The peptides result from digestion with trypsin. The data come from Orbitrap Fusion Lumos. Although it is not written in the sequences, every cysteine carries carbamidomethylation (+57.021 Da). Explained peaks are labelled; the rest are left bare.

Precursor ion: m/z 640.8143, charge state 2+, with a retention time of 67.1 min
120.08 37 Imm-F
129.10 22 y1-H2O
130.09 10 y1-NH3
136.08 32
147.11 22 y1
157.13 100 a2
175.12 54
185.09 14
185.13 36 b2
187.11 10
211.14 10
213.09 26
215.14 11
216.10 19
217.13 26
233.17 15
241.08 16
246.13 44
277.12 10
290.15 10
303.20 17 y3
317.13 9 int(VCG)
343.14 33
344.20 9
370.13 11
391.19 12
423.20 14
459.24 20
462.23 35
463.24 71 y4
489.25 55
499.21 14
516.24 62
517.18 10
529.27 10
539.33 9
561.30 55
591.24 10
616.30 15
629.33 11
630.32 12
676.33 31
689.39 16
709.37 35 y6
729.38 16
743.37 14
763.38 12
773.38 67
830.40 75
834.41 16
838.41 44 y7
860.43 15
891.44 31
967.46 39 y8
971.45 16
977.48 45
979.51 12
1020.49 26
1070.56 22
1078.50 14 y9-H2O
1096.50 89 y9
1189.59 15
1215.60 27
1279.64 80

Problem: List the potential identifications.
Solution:
* AIEEEFVCGVK | very strong
Further peaks fit a co-eluting peptide: GNMFSNLPEDR [z=2] - 175.12 = y1 | 290.15 = y2 | 516.24 = y4 | 629.33 = y5 | 743.37 = y6 | 830.40 = y7 | 977.48 = y8